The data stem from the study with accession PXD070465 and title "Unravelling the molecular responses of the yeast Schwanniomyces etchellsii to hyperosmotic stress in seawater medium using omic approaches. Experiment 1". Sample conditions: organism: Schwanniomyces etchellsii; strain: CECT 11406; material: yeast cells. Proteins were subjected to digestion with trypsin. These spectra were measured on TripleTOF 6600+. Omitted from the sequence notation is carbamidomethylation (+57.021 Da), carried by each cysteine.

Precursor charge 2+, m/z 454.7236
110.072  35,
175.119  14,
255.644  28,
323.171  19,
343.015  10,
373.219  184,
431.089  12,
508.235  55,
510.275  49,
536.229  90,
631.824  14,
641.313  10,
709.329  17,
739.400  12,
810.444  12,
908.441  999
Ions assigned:
m/z 175.119: y1 +R
m/z 373.219: y3 +PT
m/z 510.275: y4 +H
m/z 255.644: y4++
m/z 641.313: y5 +M
m/z 536.229: b5
m/z 508.235: a5
m/z 908.441: parent
m/z 110.072: imm H
Possible sequences: {"(-17.03)-QGVMHPTR": "99%"}
Formula: C38H61N13O11S; Calculated mass: 907.4334 Da; Matched intensity: 94%; Observed mass: 907.433 Da; Stretches of unproven order: Q1-V3, P6-T7